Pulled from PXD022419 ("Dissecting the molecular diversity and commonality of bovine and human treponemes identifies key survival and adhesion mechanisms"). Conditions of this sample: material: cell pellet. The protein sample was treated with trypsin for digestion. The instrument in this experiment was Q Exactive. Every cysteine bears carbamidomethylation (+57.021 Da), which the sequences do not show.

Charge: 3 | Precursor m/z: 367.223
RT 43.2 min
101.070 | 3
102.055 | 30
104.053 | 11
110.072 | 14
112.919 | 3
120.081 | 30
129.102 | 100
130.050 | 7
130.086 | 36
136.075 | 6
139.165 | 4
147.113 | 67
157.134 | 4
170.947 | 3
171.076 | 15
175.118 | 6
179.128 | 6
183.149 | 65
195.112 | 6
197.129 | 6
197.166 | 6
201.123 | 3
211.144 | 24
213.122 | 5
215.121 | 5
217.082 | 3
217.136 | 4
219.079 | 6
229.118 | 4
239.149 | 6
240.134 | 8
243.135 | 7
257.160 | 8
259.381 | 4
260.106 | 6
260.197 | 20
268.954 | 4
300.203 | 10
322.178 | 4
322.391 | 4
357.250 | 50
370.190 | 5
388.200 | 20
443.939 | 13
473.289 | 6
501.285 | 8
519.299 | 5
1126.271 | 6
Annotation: y1 +K (147.113), y2 +L (260.197), y3 +P (357.250), y3++ (179.128), b2 +KQ (257.160), b3 +M (388.200), b4 +L (501.285), y1-H2O (129.102), y1-NH3 (130.086), b2-H2O (239.149), b2-NH3 (240.134), b2-H2O++ (120.081), b3-H2O (370.190), a4 (473.289), int(LP-CO) (183.149), int(LP) (211.144), int(LE) (243.135), int(QM) (260.106), imm. Q (101.070), imm. E (102.055), imm. M (104.053)
What it could be:
1) KQMLELPLK	near certain
Modified residues: none
Molecular formula: C50H90N12O13S
Bond coverage: 6 of 8
From protein: Uncharacterized protein (FUT82_07425, A0A0B7GVD1)
Observed mass: 1098.647 Da